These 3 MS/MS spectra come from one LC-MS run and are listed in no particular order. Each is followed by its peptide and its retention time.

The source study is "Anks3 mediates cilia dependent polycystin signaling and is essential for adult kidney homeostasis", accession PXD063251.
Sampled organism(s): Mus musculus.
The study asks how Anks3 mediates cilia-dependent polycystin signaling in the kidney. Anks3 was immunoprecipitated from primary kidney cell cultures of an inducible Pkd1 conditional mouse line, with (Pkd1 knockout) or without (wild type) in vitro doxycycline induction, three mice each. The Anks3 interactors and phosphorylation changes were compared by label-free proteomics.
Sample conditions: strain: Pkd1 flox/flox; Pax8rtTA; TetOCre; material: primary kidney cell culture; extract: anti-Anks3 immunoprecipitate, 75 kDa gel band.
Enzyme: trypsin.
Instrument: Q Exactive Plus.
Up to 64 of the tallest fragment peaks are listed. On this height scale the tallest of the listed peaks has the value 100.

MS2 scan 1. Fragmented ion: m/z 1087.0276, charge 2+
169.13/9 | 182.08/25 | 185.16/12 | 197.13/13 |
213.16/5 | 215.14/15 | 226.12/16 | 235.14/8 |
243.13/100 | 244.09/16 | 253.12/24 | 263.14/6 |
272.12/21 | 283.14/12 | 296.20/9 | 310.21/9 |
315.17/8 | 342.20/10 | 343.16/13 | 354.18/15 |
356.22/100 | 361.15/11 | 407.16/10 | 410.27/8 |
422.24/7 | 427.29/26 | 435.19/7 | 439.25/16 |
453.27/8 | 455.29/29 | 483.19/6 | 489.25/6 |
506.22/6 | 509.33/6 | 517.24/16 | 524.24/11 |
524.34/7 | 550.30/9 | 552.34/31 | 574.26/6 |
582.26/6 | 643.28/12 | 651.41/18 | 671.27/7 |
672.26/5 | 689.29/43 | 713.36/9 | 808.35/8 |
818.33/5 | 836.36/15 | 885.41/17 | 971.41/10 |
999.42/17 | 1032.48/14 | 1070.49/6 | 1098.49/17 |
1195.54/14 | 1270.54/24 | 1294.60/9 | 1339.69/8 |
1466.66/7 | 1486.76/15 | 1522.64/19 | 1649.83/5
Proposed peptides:
* LELVPVPQGAYGDFYVGDAY [99%]
Assigned peaks: 169.13 (internal VP-CO), 182.08 (y1), 185.16 (internal LV-CO), 197.13 (internal VP), 213.16 (internal LV), 215.14 (a2), 226.12 (internal PQ), 235.14 (internal YV-CO), 243.13 (b2), 244.09 (internal GDA), 253.12 (y2), 263.14 (internal YV), 272.12 (internal VGD), 283.14 (internal PQG), 296.20 (internal VPV), 310.21 (internal LVP), 342.20 (internal ELV), 343.16 (internal VGDA), 354.18 (internal PQGA), 356.22 (b3), 407.16 (y4-H2O), 422.24 (internal PVPQ), 427.29 (a4), 435.19 (internal YVGD), 439.25 (internal ELVP), 455.29 (b4), 483.19 (internal YGDF), 506.22 (y5-H2O), 517.24 (internal PQGAY), 524.24 (y5), 524.34 (a5), 550.30 (internal PVPQGA), 552.34 (b5), 574.26 (internal PQGAYG), 651.41 (b6), 1339.69 (b13), 1486.76 (b14), 1522.64 (y14), 1649.83 (b15)
RT: 157.3 min

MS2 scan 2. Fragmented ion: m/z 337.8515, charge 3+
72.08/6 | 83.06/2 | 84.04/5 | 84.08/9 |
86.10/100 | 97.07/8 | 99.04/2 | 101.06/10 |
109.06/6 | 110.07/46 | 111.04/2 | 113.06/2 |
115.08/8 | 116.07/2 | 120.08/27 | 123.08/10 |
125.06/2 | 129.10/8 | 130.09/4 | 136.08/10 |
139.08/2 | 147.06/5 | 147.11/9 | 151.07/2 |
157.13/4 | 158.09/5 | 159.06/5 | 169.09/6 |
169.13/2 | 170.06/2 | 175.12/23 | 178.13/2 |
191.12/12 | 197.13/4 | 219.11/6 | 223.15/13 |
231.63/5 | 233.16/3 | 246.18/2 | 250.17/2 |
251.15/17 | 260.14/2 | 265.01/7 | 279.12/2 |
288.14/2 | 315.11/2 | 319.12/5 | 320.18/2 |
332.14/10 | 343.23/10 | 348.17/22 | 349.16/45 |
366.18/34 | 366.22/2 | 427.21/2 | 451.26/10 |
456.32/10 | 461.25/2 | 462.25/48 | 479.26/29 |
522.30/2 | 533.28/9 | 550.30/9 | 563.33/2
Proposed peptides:
* HLDLALC[+71.0371]R [90%]
Assigned peaks: 86.10 (imm(L/I)), 110.07 (imm(H)), 158.09 (y1-NH3), 175.12 (y1), 223.15 (a2), 231.63 (y3^2), 251.15 (b2), 260.14 (internal LC[+71.0371]-CO), 288.14 (internal LC[+71.0371]), 332.14 (y2-NH3), 348.17 (b3-H2O), 349.16 (y2), 366.18 (b3), 451.26 (a4), 461.25 (b4-H2O), 462.25 (y3), 479.26 (b4), 522.30 (a5), 533.28 (y4), 550.30 (b5)
RT: 67.1 min

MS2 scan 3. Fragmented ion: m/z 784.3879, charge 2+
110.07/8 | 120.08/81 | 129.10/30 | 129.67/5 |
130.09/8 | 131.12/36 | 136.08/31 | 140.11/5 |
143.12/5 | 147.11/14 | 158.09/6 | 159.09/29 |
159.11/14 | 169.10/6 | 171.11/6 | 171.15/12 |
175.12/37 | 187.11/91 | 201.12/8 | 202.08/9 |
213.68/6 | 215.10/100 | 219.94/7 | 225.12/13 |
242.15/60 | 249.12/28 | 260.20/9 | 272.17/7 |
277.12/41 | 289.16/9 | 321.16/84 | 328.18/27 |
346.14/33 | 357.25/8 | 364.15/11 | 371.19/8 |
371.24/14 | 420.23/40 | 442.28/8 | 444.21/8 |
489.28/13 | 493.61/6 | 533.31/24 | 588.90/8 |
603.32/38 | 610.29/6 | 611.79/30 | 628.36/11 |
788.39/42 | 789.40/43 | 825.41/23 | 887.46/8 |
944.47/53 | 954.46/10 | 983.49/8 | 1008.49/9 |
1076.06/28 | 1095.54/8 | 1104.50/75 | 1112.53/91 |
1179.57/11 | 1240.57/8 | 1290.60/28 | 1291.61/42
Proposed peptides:
* DVLQGTEEYLVC[+71.0371]K [90%]
Assigned peaks: 129.10 (y1-H2O), 130.09 (y1-NH3), 136.08 (imm(Y)), 147.11 (y1), 187.11 (a2), 215.10 (b2), 321.16 (y2), 328.18 (b3), 420.23 (y3), 533.31 (y4), 611.79 (y10-H2O^2), 825.41 (y6), 954.46 (y7), 1112.53 (y9), 1240.57 (y10)
RT: 107.7 min